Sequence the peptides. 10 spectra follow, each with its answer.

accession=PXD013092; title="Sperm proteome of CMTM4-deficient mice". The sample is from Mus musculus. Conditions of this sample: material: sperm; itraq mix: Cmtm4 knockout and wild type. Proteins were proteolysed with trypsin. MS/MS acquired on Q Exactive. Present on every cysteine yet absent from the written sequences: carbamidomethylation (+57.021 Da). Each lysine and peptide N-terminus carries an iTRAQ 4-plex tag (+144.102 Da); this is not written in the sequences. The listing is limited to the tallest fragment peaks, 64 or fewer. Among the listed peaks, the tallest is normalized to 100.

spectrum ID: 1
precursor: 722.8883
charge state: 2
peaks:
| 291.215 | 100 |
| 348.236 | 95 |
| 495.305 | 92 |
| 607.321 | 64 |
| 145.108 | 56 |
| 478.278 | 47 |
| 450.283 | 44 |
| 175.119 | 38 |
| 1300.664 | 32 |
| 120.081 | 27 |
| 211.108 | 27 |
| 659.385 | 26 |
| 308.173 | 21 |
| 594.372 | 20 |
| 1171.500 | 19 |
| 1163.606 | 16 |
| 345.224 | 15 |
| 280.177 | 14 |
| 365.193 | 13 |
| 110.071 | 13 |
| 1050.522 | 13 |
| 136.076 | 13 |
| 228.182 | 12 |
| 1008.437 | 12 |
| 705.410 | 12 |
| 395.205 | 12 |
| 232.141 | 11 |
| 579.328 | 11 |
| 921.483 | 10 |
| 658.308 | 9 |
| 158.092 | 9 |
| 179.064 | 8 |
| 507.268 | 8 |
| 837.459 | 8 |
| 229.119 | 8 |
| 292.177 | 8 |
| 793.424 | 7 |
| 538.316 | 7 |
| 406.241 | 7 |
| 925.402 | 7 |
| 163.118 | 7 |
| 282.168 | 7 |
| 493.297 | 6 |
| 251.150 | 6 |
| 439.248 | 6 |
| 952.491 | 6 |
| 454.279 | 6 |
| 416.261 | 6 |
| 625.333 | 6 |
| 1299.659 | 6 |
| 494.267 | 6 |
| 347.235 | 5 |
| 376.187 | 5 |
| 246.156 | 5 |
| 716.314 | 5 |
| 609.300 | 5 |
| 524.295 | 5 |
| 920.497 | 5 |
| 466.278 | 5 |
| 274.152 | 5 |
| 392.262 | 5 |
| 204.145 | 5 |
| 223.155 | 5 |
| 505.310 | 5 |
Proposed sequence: HLEQFATEGLR (confidence 0.90)
Precursor error: +2.0 ppm
Protein match: Phospholipid-transporting ATPase IA (Atp8a1, P70704)
Peaks accounted for: 110.071 immonium H; 120.081 immonium F; 145.108 whole tag; 158.092 y1-NH3; 175.119 y1; 282.168 b1; 345.224 y3; 524.295 b3; 793.424 y7; 921.483 y8; 1050.522 y9; 1163.606 y10

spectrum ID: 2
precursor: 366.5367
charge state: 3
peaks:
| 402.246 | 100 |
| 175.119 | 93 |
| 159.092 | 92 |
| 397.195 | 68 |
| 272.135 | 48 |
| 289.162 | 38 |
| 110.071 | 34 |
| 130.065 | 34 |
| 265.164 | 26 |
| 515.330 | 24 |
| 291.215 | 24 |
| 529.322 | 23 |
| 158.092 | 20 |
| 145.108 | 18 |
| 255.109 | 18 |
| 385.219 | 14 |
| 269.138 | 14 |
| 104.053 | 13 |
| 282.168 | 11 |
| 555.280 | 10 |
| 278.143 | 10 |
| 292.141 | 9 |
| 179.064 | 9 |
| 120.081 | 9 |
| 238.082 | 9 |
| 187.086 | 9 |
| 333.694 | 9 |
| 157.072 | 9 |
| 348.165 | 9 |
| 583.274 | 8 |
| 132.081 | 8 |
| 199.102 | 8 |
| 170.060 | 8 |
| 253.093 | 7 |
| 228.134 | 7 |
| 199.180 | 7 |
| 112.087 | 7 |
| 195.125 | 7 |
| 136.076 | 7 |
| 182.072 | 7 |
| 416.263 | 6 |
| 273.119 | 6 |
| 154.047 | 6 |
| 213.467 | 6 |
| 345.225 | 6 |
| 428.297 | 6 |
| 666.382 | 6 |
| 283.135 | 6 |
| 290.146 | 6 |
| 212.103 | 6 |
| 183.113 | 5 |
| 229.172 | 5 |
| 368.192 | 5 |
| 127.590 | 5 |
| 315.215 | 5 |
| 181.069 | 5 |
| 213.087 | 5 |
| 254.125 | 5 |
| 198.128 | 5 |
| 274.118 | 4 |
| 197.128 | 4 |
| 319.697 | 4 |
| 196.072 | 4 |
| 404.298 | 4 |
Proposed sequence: HDWIINR (confidence 0.99)
Precursor error: -1.5 ppm
Protein match: Holocytochrome c-type synthase (Hccs, P53702)
Peaks accounted for: 110.071 immonium H; 112.087 immonium R-NH3; 145.108 whole tag; 158.092 y1-NH3; 159.092 immonium W; 175.119 y1; 199.102 b2^2; 228.134 internal-IN; 272.135 y2-NH3; 282.168 b1; 283.135 b3-H2O^2; 289.162 y2; 292.141 b3^2; 385.219 y3-NH3; 397.195 b2; 402.246 y3; 515.330 y4; 555.280 a3; 583.274 b3

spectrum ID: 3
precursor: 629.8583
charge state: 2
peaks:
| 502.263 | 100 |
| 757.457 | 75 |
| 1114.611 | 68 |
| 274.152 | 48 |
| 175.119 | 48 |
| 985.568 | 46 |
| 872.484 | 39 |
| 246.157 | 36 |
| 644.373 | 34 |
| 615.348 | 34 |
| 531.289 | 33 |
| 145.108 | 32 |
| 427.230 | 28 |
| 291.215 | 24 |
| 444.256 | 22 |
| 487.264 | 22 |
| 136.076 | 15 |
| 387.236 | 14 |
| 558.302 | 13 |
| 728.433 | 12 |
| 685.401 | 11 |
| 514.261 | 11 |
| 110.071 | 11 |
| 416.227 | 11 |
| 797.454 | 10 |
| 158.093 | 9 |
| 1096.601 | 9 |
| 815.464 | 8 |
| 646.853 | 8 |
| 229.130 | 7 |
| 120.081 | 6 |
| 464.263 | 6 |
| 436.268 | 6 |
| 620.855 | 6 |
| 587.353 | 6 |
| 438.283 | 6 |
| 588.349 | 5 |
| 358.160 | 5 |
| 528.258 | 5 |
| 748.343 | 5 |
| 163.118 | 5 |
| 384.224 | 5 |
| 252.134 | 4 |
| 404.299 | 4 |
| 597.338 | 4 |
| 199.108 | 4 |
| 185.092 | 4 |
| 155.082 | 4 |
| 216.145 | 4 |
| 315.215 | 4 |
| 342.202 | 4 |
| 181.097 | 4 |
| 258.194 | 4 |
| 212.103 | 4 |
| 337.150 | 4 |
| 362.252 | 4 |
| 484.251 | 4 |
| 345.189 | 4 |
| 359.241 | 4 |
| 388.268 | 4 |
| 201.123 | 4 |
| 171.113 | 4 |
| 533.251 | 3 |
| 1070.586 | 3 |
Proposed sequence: ELDLLSPTAR (confidence 0.99)
Precursor error: -2.4 ppm
Protein match: Prominin-2 (Prom2, Q3UUY6)
Peaks accounted for: 145.108 whole tag; 158.093 y1-NH3; 171.113 internal-PT-CO; 175.119 y1; 181.097 internal-PT-H2O; 185.092 internal-SP; 199.108 internal-PT; 201.123 internal-LS; 229.130 y2-NH3; 246.157 y2; 274.152 b1; 342.202 internal-LDL; 359.241 a2; 387.236 b2; 427.230 y4-NH3; 444.256 y4; 484.251 b3-H2O; 502.263 b3; 514.261 y5-NH3; 531.289 y5; 587.353 a4; 597.338 b4-H2O; 615.348 b4; 620.855 prec-H2O^2; 644.373 y6; 728.433 b5; 757.457 y7; 797.454 b6-H2O; 815.464 b6; 872.484 y8; 985.568 y9

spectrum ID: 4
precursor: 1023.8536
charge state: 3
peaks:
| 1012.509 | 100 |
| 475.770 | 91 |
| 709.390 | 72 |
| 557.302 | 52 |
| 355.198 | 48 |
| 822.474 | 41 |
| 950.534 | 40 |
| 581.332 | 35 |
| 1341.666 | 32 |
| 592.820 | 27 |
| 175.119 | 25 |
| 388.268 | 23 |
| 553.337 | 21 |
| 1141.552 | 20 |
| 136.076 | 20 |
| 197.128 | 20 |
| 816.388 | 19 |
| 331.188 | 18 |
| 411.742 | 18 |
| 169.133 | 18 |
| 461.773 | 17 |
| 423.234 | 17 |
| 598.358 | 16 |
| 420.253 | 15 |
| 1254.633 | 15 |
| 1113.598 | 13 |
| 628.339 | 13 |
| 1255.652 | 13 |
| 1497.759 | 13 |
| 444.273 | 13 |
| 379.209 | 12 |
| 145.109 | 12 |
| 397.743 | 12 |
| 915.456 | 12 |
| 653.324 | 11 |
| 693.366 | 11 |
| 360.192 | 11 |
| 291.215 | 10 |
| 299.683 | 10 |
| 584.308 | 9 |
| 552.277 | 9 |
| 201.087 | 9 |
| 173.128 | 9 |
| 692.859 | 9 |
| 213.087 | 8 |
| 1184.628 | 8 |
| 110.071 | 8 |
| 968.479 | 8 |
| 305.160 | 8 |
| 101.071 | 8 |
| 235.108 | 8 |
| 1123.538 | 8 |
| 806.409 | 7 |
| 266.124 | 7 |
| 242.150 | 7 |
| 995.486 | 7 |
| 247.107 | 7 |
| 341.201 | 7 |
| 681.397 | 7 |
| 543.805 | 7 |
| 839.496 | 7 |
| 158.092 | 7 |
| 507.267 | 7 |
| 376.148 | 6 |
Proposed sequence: WLHQIQYAAETSGVSLEPVYTETFR (confidence 0.99)
Precursor error: +0.8 ppm
Protein match: EF-hand calcium-binding domain-containing protein 5 (Efcab5, A0JP43)
Peaks accounted for: 101.071 immonium Q; 110.071 immonium H; 136.076 immonium Y; 145.109 whole tag; 158.092 y1-NH3; 169.133 internal-PV-CO; 175.119 y1; 197.128 internal-PV; 201.087 internal-AE; 235.108 internal-YA; 242.150 internal-QI; 266.124 internal-HQ; 305.160 y2-NH3; 331.188 b1; 355.198 b4^2; 360.192 internal-PVY; 379.209 internal-LHQ; 411.742 b5^2; 423.234 y3; 444.273 b2; 475.770 b6^2; 507.267 internal-HQIQ; 552.277 y4; 553.337 a3; 557.302 b7^2; 581.332 b3; 584.308 b8-NH3^2; 592.820 b8^2; 628.339 b9^2; 653.324 y5; 681.397 a4; 692.859 b10^2; 693.366 b10^2 M+1; 709.390 b4; 806.409 b13-H2O^2; 816.388 y6; 822.474 b5; 915.456 y7; 950.534 b6; 995.486 y8-NH3; 1012.509 y8; 1113.598 b7; 1123.538 y9-H2O; 1141.552 y9; 1184.628 b8; 1254.633 y10; 1341.666 y11; 1497.759 y13

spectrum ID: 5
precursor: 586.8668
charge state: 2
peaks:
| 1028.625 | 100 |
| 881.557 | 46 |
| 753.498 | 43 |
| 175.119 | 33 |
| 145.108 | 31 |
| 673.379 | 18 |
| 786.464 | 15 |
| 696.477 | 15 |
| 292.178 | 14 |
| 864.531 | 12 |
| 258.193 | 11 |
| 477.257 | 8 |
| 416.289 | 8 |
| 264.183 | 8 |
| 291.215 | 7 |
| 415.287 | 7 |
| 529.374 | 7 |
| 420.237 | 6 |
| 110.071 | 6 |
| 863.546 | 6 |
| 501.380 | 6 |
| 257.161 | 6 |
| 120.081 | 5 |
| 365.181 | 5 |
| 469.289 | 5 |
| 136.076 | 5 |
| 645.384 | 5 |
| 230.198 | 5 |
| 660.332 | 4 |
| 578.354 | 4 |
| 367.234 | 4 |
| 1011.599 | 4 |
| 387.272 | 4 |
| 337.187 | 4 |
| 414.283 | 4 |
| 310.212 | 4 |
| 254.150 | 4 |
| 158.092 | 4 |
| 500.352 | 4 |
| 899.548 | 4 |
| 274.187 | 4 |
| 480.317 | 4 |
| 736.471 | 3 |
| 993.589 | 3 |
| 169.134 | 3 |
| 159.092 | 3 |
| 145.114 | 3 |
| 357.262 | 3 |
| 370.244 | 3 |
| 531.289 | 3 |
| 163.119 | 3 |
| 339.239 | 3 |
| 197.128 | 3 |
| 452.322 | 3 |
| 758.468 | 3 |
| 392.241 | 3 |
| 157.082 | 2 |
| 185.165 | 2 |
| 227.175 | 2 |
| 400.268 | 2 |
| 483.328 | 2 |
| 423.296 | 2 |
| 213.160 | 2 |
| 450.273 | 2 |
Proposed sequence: FQGPVLLVR (confidence 0.99)
Precursor error: -0.7 ppm
Protein match: Phosphatidylserine lipase ABHD16A (Abhd16a, Q9Z1Q2)
Peaks accounted for: 120.081 immonium F; 145.108 whole tag; 158.092 y1-NH3; 169.134 internal-PV-CO; 175.119 y1; 185.165 internal-VL-CO; 197.128 internal-PV; 213.160 internal-VL; 227.175 internal-LL; 254.150 internal-GPV; 257.161 y2-NH3; 264.183 a1; 274.187 y2; 292.178 b1; 310.212 internal-PVL; 367.234 internal-GPVL; 370.244 y3-NH3; 387.272 y3; 392.241 a2; 420.237 b2; 423.296 internal-PVLL; 477.257 b3; 483.328 y4-NH3; 500.352 y4; 578.354 prec-NH3^2; 645.384 a5; 673.379 b5; 696.477 y6; 736.471 y7-NH3; 753.498 y7; 758.468 a6; 786.464 b6; 864.531 y8-NH3; 881.557 y8; 899.548 b7

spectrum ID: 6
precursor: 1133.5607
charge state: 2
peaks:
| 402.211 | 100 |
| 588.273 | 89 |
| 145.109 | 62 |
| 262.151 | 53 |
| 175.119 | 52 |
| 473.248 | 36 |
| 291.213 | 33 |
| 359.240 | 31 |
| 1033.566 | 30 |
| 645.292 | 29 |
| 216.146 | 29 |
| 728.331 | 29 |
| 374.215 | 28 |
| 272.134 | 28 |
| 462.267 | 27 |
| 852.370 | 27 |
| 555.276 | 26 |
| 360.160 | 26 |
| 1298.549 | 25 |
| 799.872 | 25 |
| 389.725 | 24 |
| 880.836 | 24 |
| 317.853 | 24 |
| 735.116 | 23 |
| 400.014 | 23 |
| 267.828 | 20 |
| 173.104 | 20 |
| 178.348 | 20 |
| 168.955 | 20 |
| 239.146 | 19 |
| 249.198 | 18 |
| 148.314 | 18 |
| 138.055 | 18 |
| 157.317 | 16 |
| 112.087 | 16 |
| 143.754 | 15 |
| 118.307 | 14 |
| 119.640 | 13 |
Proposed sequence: AGEADGTVCEVSTAGTTLLNR (confidence 0.90)
Precursor error: +1.8 ppm
Protein match: Golgb1 protein (Golgb1, B2RWW2)
Peaks accounted for: 112.087 immonium R-NH3; 145.109 whole tag; 175.119 y1; 216.146 b1; 272.134 y2-NH3; 374.215 a3; 402.211 b3; 473.248 b4; 588.273 b5; 645.292 b6; 728.331 b7-H2O; 1033.566 y10

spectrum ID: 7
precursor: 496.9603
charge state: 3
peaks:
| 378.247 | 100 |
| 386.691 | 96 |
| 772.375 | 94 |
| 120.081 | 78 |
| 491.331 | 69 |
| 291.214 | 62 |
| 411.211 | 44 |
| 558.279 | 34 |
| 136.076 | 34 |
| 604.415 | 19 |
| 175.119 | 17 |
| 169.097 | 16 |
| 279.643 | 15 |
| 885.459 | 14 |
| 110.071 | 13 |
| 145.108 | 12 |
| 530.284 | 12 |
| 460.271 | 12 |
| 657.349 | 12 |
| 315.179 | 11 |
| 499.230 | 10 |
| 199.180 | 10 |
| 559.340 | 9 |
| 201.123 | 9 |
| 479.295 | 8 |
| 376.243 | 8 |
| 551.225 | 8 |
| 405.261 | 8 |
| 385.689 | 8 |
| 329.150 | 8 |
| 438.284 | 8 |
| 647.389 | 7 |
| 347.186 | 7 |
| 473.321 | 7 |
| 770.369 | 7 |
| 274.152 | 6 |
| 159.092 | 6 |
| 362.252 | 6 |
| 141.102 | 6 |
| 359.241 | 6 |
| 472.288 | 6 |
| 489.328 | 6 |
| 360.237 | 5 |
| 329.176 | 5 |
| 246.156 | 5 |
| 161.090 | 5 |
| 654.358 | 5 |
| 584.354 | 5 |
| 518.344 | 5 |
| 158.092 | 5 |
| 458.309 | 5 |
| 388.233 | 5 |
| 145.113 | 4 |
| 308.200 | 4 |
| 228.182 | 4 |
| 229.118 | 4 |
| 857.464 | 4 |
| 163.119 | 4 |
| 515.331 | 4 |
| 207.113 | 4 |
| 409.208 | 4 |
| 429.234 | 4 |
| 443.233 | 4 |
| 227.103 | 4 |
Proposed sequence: ENRMPILISK (confidence 0.85); else anything else (confidence 0.15)
Precursor error: -9.8 ppm
Protein match: Beta-2-syntrophin (Sntb2, Q61235)
Peaks accounted for: 145.108 whole tag; 201.123 internal-IS; 246.156 a1; 274.152 b1; 291.214 y1; 360.237 y2-H2O; 378.247 y2; 386.691 b5^2; 443.233 b6^2; 473.321 y3-H2O; 491.331 y3; 604.415 y4; 772.375 b5; 885.459 b6

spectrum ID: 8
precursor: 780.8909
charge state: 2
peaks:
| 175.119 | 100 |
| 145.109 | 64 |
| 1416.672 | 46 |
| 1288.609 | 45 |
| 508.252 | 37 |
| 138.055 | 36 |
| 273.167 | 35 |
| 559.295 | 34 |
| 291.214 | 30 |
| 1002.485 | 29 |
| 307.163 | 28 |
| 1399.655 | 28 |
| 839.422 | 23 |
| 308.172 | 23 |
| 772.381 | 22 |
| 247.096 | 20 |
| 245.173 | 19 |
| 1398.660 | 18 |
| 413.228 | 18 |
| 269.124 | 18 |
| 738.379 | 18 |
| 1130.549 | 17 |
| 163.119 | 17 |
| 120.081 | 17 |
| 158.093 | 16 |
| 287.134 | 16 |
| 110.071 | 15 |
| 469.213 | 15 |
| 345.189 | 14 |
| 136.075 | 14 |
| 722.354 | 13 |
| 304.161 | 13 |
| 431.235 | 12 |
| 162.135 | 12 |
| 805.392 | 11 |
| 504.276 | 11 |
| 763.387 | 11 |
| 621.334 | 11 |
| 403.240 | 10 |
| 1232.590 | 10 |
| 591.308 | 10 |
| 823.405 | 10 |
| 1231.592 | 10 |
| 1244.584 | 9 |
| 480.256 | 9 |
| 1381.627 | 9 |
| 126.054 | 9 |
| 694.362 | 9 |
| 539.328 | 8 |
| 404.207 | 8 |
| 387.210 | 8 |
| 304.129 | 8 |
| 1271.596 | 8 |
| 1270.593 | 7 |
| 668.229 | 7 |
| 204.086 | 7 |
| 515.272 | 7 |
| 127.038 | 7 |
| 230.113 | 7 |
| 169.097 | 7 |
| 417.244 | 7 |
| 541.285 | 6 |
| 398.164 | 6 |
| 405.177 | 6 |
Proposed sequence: QGTQYTFSSIER (confidence 0.99)
Precursor error: -1.9 ppm
Protein match: FACT complex subunit SSRP1 (Ssrp1, Q08943)
Peaks accounted for: 120.081 immonium F; 136.075 immonium Y; 145.109 whole tag; 158.093 y1-NH3; 175.119 y1; 230.113 internal-TQ; 245.173 a1; 273.167 b1; 287.134 y2-NH3; 304.161 y2; 403.240 a3; 413.228 b3-H2O; 417.244 y3; 431.235 b3; 504.276 y4; 541.285 b4-H2O; 559.295 b4; 591.308 y5; 694.362 a5; 722.354 b5; 738.379 y6; 772.381 prec-NH3^2; 805.392 b6-H2O; 823.405 b6; 839.422 y7; 1002.485 y8; 1130.549 y9; 1231.592 y10; 1232.590 y10 M+1; 1270.593 y11-H2O; 1271.596 y11-NH3; 1288.609 y11

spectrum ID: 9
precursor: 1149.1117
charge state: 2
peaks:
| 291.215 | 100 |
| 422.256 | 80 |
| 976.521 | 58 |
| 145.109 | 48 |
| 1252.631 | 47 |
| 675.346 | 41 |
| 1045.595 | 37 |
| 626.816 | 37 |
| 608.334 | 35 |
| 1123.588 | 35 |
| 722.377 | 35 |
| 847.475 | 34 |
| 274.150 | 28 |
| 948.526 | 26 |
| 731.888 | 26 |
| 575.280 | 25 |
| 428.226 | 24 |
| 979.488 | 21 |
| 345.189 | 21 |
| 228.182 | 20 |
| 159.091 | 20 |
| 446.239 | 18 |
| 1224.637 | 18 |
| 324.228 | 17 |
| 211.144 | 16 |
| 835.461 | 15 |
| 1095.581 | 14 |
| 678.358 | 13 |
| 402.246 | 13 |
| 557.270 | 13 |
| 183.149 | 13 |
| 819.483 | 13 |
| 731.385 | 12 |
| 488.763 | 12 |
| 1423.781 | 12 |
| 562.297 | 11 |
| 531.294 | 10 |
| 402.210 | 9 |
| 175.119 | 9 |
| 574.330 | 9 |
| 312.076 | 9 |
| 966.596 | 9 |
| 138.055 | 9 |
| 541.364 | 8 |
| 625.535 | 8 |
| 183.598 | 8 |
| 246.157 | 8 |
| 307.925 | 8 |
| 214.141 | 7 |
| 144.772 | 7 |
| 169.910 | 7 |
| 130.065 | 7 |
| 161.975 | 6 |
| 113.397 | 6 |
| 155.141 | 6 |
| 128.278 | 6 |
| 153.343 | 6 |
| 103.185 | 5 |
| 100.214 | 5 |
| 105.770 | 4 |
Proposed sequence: EATEKEFEPLLNWMK (confidence 0.99)
Precursor error: -2.2 ppm
Protein match: Endoplasmin (Hsp90b1, P08113)
Peaks accounted for: 145.109 whole tag; 159.091 immonium W; 183.149 internal-PL-CO; 211.144 internal-PL; 246.157 a1; 274.150 b1; 291.215 y1; 324.228 internal-PLL; 345.189 b2; 402.246 internal-EK; 422.256 y2; 428.226 b3-H2O; 446.239 b3; 557.270 b4-H2O; 562.297 b7^2; 574.330 internal-ATEK; 575.280 b4; 608.334 y3; 626.816 b8^2; 675.346 b9^2; 678.358 internal-EKEF; 722.377 y4; 731.888 b10^2; 819.483 a5; 835.461 y5; 847.475 b5; 948.526 a6; 976.521 b6; 1045.595 y7; 1123.588 b7; 1224.637 a8; 1252.631 b8

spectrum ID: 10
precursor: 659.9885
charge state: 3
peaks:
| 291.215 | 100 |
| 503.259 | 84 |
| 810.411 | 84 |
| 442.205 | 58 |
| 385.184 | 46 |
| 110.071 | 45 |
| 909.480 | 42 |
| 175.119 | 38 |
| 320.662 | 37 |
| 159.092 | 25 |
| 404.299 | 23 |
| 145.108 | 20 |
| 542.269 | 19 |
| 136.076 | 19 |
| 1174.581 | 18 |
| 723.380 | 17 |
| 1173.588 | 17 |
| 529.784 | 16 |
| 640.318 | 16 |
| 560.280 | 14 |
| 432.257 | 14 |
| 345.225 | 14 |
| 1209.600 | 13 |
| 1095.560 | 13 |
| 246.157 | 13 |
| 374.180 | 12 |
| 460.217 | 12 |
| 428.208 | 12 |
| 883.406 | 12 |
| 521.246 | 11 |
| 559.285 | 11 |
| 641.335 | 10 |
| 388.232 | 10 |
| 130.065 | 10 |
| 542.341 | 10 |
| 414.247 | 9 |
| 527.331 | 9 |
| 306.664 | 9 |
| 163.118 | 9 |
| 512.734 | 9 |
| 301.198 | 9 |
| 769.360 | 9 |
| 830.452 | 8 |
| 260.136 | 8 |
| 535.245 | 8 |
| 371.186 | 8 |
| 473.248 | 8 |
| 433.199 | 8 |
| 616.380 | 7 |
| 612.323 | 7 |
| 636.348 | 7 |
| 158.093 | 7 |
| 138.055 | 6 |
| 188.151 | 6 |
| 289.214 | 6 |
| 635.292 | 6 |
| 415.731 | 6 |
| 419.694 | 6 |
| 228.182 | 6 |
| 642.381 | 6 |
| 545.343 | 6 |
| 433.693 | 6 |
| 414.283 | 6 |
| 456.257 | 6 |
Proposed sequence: GSVDHENWVSSYNALR (confidence 0.99)
Precursor error: -1.3 ppm
Protein match: Soluble calcium-activated nucleotidase 1 (Cant1, Q8VCF1)
Peaks accounted for: 110.071 immonium H; 136.076 immonium Y; 145.108 whole tag; 158.093 y1-NH3; 159.092 immonium W; 175.119 y1; 320.662 b5^2; 385.184 b6^2; 388.232 b3; 433.199 b7-H2O^2; 433.693 b7-NH3^2; 442.205 b7^2; 456.257 y4-NH3; 460.217 internal-WVSS; 503.259 b4; 535.245 b8^2; 612.323 a5; 636.348 y5; 640.318 b5; 723.380 y6; 769.360 b6; 810.411 y7; 883.406 b7; 909.480 y8; 1095.560 y9; 1209.600 y10